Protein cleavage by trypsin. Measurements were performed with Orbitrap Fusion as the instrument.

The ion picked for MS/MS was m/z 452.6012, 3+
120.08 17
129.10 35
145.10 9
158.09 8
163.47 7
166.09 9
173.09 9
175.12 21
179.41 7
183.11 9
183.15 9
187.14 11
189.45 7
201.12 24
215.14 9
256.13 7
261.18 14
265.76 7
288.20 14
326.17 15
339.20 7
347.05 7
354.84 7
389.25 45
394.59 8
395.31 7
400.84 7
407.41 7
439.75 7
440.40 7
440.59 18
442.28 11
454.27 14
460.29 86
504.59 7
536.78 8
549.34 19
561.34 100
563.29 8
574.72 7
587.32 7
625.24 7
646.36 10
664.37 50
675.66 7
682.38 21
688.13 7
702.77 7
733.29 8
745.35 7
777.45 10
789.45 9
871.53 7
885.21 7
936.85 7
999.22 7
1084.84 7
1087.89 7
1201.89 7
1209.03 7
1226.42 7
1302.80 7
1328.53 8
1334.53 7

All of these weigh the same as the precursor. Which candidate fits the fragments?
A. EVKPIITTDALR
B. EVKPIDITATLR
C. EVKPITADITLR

B, i.e. EVKPIDITATLR. Per candidate, the matched b and y ions number 4 for A, 8 for B and 5 for C.

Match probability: 99%
What each peak is: 561.34 y5; 460.29 y4; 664.37 b6-H2O; 389.25 y3; 201.12 a2; 175.12 y1; 682.38 b6; 549.34 b5-H2O; 326.17 PID internal; 288.20 y2; 454.27 b4; 442.28 y4-H2O; 187.14 IT-CO internal; 777.45 b7-H2O; 789.45 y7; 173.09 TA internal; 215.14 IT internal; 145.10 TA-CO internal; 158.09 y1-NH3; 439.75 b8-H2O²⁺; 339.20 b3-H2O